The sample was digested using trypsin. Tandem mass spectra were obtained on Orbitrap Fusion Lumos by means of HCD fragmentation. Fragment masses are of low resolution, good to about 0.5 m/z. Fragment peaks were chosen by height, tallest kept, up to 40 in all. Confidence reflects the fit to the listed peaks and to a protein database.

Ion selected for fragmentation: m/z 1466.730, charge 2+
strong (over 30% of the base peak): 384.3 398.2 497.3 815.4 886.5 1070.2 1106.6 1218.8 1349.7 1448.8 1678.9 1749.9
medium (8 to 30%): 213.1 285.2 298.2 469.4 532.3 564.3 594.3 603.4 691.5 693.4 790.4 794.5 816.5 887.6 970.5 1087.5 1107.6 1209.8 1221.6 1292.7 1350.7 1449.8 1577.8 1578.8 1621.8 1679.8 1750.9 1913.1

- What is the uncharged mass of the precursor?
  2931.445 Da, from (m/z − 1.00728) × 2.

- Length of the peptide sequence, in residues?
  31 amino acid residues.

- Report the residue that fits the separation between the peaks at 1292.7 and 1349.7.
  Here the gap is 57.0, a match for glycine (G) with its residue mass of 57.0.

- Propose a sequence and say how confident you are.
  1. VIVGGAPVTPEYATEVGADGYAPDAGSAAVK [99%]

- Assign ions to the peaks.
  213.1: b2
398.2: a5
469.4: a6
497.3: b6
532.3: y6
594.3: b7
603.4: y7
693.4: b8
794.5: b9
815.4: y9
816.5: y9 13C
886.5: y10
887.6: y10 13C
1070.2: y22^2
1106.6: y12
1107.6: y12 13C
1209.8: y25-18^2
1218.8: y25^2
1221.6: y13
1292.7: y14
1349.7: y15
1350.7: y15 13C
1448.8: y16
1449.8: y16 13C
1577.8: y17
1578.8: y17 13C
1678.9: y18
1679.8: y18 13C
1749.9: y19
1750.9: y19 13C
1913.1: y20